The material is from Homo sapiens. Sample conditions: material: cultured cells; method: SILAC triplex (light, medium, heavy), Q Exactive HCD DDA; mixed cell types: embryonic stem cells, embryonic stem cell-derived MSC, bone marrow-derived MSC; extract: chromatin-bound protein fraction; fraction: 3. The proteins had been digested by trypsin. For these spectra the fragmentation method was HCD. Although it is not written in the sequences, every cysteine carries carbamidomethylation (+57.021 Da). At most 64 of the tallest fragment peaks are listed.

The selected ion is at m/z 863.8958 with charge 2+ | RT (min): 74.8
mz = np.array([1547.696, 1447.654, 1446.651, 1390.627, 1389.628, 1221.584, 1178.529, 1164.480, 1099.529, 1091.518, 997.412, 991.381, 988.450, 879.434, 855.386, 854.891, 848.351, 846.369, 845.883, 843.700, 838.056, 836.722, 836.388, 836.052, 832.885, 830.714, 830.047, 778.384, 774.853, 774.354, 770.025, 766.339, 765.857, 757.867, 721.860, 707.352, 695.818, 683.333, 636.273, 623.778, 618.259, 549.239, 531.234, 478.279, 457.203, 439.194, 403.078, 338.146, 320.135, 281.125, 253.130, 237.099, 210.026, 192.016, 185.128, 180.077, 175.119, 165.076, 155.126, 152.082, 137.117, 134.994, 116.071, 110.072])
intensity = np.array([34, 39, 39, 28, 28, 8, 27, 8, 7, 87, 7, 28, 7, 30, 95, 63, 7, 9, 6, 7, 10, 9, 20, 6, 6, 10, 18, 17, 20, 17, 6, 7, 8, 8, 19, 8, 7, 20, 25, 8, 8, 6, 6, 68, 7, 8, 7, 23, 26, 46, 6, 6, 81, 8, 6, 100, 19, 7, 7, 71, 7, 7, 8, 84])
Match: [+42.0106]-HTGPNSPDTANDGFVR
Probability correct: 0.99
Elemental formula: C72H107N23O27
Calculated mass: 1725.7707 Da
Observed mass: 1725.777 Da
Residues whose order the peaks leave open: P4-N5, P7-D8, N11-D12, G13-V15
Assignments:
* 180.077 = b1
* 855.386 = prec-NH3++
* 1091.518 = y10
* 110.072 = imm(H)
* 152.082 = a1
* 478.279 = y4
* 854.891 = prec-H2O++
* 281.125 = b2
* 1447.654 = y14 isotope
* 1446.651 = y14
* 1547.696 = y15
* 879.434 = y8
* 1390.627 = y13 isotope
* 1389.628 = y13
* 1178.529 = y11
* 320.135 = b3-H2O
* 636.273 = b6
* 338.146 = b3
* 774.853 = y15++ isotope
* 175.119 = y1
* 778.384 = y7
* 774.354 = y15++
* 765.857 = y15-NH3++
* 618.259 = b6-H2O
* 707.352 = y6
* 848.351 = b8
* 531.234 = b5-H2O
* 253.130 = a2
* 549.239 = b5